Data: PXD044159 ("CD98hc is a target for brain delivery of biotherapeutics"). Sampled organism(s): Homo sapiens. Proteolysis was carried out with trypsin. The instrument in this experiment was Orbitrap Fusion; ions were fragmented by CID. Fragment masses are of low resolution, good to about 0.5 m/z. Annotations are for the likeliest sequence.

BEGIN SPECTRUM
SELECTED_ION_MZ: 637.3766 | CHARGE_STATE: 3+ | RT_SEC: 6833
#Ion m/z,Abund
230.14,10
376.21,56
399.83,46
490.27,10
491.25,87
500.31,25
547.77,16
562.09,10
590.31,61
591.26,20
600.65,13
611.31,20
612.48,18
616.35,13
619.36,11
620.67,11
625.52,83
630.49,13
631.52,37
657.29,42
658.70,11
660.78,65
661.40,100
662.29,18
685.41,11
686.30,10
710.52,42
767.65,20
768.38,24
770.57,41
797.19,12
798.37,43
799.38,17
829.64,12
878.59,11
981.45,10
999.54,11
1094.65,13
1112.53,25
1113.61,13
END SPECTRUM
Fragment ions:
ion	m/z
y1	376.21
y2	491.25
y3	590.31
y4	661.40
y5	798.37
y5++	399.83
b4	657.29
b7	999.54
b7++	500.31
b8	1112.53
b9++	625.52
b10++	660.78
b11++	710.52
b12++	768.38
b7-H2O	981.45
b8-H2O++	547.77
b9-H2O++	616.35
parent-H2O+++	631.52
y3 isotope	591.26
y4 isotope	662.29
y5 isotope	799.38
b8 isotope	1113.61
Likeliest peptide: (tmt)-ADQLIQTLHAVDK(tmt) (0.99)
Modified residues: a TMT 6/10/11-plex tag on the N-terminus and a TMT 6/10/11-plex tag on K13 | Chemical formula: C79[13C]8H146N20[15N]2O25 | Share of listed intensity explained: 77% | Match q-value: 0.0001 | Protein match: Cadherin-6 (CDH6, P55285) | Location: 502-514 | Species: Homo sapiens | Observed mass: 1909.108 Da | Order not shown by the fragments: A1-L4, I5-T7